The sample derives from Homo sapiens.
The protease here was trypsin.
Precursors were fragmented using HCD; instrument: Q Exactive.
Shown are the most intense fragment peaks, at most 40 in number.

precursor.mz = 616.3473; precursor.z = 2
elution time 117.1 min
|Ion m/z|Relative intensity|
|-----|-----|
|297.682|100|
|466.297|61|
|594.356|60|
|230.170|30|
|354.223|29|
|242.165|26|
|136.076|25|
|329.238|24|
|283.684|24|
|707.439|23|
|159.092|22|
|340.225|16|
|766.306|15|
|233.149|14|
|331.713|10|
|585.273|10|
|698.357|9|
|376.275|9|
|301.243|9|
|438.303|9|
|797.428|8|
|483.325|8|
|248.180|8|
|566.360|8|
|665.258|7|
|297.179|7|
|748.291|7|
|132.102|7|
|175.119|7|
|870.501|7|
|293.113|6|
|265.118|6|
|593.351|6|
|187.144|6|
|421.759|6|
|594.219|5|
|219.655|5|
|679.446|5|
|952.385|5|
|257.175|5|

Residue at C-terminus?
Leucine or isoleucine (L/I).

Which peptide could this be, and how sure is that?
(tmt)-VHQLYETI
Conf.: 0.99

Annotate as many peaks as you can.
y1 132.102; y2 233.149; b1 329.238; b2 466.297; b3 594.356; b4 707.439; b4 2+ 354.223; b5 870.501; a1 301.243; a2 438.303; a3 566.360; a4 679.446; internal YE-CO 265.118; internal YE 293.113; immonium Y 136.076; intact tag 230.170

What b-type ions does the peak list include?
b1, b2, b3, b4 and b5.

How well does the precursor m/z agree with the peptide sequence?
Error in ppm: -0.9 (calculated m/z 616.3478).

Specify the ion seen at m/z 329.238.
The peak at m/z 329.238 is b1: the first residue (V), charge 1+.

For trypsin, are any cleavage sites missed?
Zero.